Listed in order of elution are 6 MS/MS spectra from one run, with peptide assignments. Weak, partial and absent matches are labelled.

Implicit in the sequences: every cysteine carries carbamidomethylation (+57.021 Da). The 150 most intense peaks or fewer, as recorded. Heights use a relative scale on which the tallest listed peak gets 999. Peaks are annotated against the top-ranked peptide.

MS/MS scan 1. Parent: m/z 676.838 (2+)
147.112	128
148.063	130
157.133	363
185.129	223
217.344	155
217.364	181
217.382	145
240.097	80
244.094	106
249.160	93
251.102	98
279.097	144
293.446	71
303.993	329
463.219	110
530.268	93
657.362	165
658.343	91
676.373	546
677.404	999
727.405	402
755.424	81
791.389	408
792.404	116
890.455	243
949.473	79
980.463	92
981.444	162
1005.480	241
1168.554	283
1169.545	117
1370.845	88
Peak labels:
y1: 147.112
a2: 157.133
b2: 185.129
int. YD-CO: 251.102
int. YD: 279.097
b4: 463.219
y7-H2O: 658.343
y8: 791.389
y9: 890.455
y10: 1005.480
y11: 1168.554
Top hit: ALYDVDGNGTISK - 90%
Mods: none
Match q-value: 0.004
Specificity: one end was not made by the enzyme

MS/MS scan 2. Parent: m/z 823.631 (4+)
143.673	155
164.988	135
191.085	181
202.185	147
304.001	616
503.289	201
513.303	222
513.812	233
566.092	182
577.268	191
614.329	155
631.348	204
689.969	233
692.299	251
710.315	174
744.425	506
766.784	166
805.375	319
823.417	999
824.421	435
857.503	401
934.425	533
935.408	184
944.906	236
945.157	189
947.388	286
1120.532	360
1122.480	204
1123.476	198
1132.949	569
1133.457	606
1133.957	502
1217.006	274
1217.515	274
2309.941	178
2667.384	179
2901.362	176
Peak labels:
a2: 191.085
y4: 503.289
y9^2+: 513.303
y5: 631.348
y6: 744.425
y7: 857.503
b8: 947.388
b20^2+: 1132.949
b20^2+ 13C: 1133.457
b20^2+ 13C2: 1133.957
b22^2+: 1217.006
b22^2+ 13C: 1217.515
Top hit: SMEDFSHLPSTSHNSTEFDDPALIQNIEK isolated at M+2 - 60%; else another sequence or form - 40%

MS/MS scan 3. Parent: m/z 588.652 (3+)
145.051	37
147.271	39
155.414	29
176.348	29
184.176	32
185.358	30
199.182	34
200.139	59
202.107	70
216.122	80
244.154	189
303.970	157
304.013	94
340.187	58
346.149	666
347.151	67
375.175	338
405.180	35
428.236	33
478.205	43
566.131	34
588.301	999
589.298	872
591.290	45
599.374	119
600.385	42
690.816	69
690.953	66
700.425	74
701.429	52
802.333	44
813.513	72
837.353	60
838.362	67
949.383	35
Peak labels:
y5: 599.374
y6: 700.425
y6 13C: 701.429
y7: 813.513
b7: 837.353
b7 13C: 838.362
Top hit: MDPHENILLTPLEIK isolated at M+1 - 85%; else another sequence or form - 15%
Mods: none
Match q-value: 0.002

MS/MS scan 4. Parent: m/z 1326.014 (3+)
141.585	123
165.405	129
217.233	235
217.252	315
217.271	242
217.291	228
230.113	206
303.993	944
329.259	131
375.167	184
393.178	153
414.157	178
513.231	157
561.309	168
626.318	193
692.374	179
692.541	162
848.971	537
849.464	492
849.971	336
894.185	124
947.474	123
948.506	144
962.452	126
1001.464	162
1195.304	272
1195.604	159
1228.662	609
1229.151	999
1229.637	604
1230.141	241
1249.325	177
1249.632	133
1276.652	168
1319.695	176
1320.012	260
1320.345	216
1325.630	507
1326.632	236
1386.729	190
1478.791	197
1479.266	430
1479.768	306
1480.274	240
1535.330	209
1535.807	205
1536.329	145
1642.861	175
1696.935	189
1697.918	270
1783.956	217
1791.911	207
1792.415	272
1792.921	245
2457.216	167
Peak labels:
b2: 230.113
b3-H2O: 375.167
b3: 393.178
int. PSNDV: 513.231
y5: 561.309
int. PSNDVI: 626.318
y15^2+: 848.971
b9-NH3: 1001.464
y22^2+: 1229.151
y11: 1276.652
prec-NH3^3+: 1320.012
prec-NH3^3+ 13C: 1320.345
y25^2+: 1386.729
y27^2+: 1479.266
y27^2+ 13C: 1479.768
y27^2+ 13C2: 1480.274
y28^2+: 1535.807
y30^2+: 1642.861
y15: 1696.935
y16: 1783.956
y33^2+: 1791.911
y33^2+ 13C: 1792.415
y33^2+ 13C2: 1792.921
Top hit: QTYPSNDVIGQTTIPVN(+0.98)AYQSPPLIETVETRPPGYK isolated at M+1 - 55%; else QTYPSNDVIGQTTIPVNAYQSPPLIETVETRPPGYK isolated at M+2 - 15%; else QTYPSNDVIGQTTIPVNAYQ(+0.98)SPPLIETVETRPPGYK isolated at M+1 - 15%; else another sequence or form - 15%
A deamidated peptide is hard to tell from a heavier isotope of the unmodified one.

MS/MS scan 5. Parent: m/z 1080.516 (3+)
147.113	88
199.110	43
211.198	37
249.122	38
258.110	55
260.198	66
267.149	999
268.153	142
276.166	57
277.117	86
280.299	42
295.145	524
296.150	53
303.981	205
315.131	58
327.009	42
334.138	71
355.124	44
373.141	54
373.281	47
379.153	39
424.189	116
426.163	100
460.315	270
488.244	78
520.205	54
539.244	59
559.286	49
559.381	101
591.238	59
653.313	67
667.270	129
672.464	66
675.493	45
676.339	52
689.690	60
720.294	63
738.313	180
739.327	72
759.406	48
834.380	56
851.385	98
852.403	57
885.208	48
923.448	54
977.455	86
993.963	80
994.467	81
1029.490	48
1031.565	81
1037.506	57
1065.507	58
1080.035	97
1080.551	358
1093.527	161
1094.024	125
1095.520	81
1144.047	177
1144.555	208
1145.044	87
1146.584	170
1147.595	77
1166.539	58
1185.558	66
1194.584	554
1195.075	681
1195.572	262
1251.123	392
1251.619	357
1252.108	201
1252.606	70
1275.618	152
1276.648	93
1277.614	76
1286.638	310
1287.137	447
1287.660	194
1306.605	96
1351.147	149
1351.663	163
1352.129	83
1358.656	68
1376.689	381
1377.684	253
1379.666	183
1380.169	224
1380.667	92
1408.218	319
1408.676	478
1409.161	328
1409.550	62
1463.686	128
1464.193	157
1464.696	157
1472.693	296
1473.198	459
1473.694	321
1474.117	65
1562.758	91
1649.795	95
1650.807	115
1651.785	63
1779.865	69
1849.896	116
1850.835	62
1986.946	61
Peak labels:
y1: 147.113
int. FE-CO: 249.122
int. GEA: 258.110
y2: 260.198
a2: 267.149
a2 13C: 268.153
int. FE: 277.117
b2: 295.145
b2 13C: 296.150
int. GGEA: 315.131
int. FEG: 334.138
y3: 373.281
b3: 424.189
y4: 460.315
y5: 559.381
b6: 667.270
y6: 672.464
b7-H2O: 720.294
b7: 738.313
b8: 851.385
y18^2+: 993.963
y18^2+ 13C: 994.467
y19^2+: 1029.490
y9: 1031.565
y21^2+: 1093.527
y21^2+ 13C: 1094.024
y22^2+: 1144.047
y22^2+ 13C: 1144.555
y10: 1146.584
y10 13C: 1147.595
y23-H2O^2+: 1185.558
y23^2+: 1194.584
y24^2+: 1251.123
y24^2+ 13C: 1251.619
y11: 1275.618
y25-H2O^2+: 1277.614
y25^2+: 1286.638
y25^2+ 13C: 1287.137
y26^2+: 1351.147
y12-H2O: 1358.656
y12: 1376.689
y12 13C: 1377.684
y27^2+: 1379.666
y27^2+ 13C: 1380.169
y27^2+ 13C2: 1380.667
y29-H2O^2+: 1463.686
y29-H2O^2+ 13C: 1464.193
y29-H2O^2+ 13C2: 1464.696
y29^2+: 1472.693
y29^2+ 13C: 1473.198
y29^2+ 13C2: 1473.694
y14: 1562.758
y15: 1649.795
y15 13C: 1650.807
y17: 1849.896
y18: 1986.946
Top hit: FFEGGEAITTGAAHAESSVTEDDDEIVSLIK isolated at M+1 - 99%
Mods: none
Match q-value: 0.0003

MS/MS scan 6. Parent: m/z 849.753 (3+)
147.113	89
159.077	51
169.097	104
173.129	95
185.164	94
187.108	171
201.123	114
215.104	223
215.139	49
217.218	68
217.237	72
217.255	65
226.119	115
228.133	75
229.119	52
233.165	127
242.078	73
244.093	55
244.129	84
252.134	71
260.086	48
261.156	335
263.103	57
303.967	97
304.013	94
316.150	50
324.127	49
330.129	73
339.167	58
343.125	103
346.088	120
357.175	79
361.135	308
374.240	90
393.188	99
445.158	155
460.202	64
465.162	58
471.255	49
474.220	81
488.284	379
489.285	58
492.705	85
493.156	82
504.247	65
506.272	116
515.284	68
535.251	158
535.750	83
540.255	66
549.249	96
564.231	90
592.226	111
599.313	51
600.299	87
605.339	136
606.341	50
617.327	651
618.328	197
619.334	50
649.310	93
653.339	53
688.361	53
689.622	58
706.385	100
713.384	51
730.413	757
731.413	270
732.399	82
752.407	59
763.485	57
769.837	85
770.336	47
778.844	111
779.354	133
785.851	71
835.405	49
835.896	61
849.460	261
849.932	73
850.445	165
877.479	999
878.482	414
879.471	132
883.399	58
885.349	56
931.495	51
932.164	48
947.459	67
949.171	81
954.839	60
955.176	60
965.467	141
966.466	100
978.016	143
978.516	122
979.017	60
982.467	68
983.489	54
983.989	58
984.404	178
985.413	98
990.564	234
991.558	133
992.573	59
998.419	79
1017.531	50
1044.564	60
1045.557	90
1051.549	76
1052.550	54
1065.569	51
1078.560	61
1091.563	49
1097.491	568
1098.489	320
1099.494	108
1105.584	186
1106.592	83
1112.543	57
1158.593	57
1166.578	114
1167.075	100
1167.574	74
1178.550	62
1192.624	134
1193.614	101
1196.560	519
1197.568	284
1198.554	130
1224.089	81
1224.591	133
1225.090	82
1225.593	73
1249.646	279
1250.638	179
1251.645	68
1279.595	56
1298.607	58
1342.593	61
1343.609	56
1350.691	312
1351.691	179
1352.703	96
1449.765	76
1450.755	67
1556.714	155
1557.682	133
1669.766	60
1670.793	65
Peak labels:
y1: 147.113
int. TG: 159.077
int. VT-CO: 173.129
a2: 187.108
int. VT: 201.123
b2: 215.104
int. NL: 228.133
int. DL: 229.119
int. GSD-H2O: 242.078
int. EN: 244.093
y2-NH3: 244.129
int. GSD: 260.086
y2: 261.156
int. DF: 263.103
int. SDL: 316.150
b3: 330.129
int. IEN-H2O: 339.167
int. DDD: 346.088
int. IEN: 357.175
int. TGSD: 361.135
y3: 374.240
int. PSHA: 393.188
b4: 445.158
y4-NH3: 471.255
y4: 488.284
y4 13C: 489.285
b9^2+: 492.705
int. DDDF: 493.156
int. FIEN: 504.247
int. PSHAL: 506.272
b10^2+: 549.249
a5: 564.231
b5: 592.226
y5-H2O: 599.313
y5-NH3: 600.299
int. PSHALV: 605.339
int. PSHALV 13C: 606.341
y5: 617.327
y5 13C: 618.328
y5 13C2: 619.334
b12^2+: 649.310
y6-NH3: 713.384
y6: 730.413
y6 13C: 731.413
b15-H2O^2+: 769.837
b15-H2O^2+ 13C: 770.336
b15^2+: 778.844
y7: 877.479
y7 13C: 878.482
b18^2+: 965.467
y18^2+: 978.016
y18^2+ 13C: 978.516
y18^2+ 13C2: 979.017
b9: 984.404
b9 13C: 985.413
y8: 990.564
y19^2+: 1051.549
b10: 1097.491
b10 13C: 1098.489
b10 13C2: 1099.494
y9: 1105.584
y9 13C: 1106.592
y21^2+: 1166.578
y21^2+ 13C: 1167.075
y21^2+ 13C2: 1167.574
b11-H2O: 1178.550
y10: 1192.624
b11: 1196.560
b11 13C: 1197.568
y22^2+: 1224.089
y22^2+ 13C: 1224.591
y22^2+ 13C2: 1225.090
y22^2+ 13C3: 1225.593
y11: 1249.646
y11 13C: 1250.638
y11 13C2: 1251.645
b12-H2O: 1279.595
y12: 1350.691
y12 13C: 1351.691
y12 13C2: 1352.703
y13: 1449.765
b16: 1669.766
Top hit: VDDDFPSHALVTGSDLFIENLNK isolated at M+1 - 99%
Mods: none
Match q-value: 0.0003

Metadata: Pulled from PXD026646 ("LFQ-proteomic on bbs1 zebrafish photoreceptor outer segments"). The sample material stems from Danio rerio. Outer segments isolated from dissected retinae, sucrose gradient enrichment, iST kit digestion (trypsin), iRT spike-in; nanoLC C18 (M-Class) on Q Exactive HF-X, DDA top20 HCD, label-free quantification. Sample details: material: photoreceptor outer segments (retina); genotype: bbs1 knockout; time: adult, 5 months; extract: sucrose gradient enriched outer segments. Digestion of the proteins employed trypsin. Fragmentation used: HCD.